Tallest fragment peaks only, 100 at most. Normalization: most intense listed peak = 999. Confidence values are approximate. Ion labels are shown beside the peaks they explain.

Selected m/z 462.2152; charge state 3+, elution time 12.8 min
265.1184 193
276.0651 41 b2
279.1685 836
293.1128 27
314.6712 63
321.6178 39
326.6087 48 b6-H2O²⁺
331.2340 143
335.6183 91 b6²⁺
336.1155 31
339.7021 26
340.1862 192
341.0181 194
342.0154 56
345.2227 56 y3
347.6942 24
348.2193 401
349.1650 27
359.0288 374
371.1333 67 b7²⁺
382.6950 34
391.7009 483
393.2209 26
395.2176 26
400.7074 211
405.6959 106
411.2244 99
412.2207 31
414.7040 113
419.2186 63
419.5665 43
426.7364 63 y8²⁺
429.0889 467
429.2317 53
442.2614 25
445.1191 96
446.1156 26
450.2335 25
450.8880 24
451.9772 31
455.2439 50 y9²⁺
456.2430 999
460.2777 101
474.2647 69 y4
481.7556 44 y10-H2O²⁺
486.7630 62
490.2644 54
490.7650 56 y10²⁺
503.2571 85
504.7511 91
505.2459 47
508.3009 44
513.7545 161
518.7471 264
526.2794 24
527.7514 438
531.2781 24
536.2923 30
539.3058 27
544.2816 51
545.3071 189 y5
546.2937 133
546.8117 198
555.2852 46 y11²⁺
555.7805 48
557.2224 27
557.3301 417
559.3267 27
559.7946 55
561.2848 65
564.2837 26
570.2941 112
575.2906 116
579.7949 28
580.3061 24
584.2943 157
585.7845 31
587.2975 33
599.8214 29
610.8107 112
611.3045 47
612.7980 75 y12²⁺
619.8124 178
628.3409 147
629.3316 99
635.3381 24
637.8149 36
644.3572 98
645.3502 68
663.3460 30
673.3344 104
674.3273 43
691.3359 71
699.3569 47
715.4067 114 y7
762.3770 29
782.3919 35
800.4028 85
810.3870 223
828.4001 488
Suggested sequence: C[Carbamidomethyl]DEAGHAVAEAVR
Conf.: probable, 90%
Other candidates: none
Mods: carbamidomethylation on C1
Formula: C55H89N19O21S
Calculated mass: 1383.6201 Da
Error: +2.6 ppm
Backbone bonds with an ion: 10 of 12
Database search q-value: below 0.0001
Protein match: Acetyltransferase, GNAT family (MXAN_3661, Q1D675)
Protein positions: 59-71
Organism: Myxococcus xanthus
Stretches of unproven order: A11-R13

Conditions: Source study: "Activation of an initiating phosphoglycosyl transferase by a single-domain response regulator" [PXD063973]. The sample analysed here came from Myxococcus xanthus DK 1622. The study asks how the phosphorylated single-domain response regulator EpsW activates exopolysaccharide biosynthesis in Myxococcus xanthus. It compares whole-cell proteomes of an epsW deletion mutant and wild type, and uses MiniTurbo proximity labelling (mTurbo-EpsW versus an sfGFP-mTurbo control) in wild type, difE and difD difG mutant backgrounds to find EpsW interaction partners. Sample details: strain: DK1622 background; material: cells. Cleaved with trypsin. Recorded with HCD fragmentation (instrument: Orbitrap Exploris 480).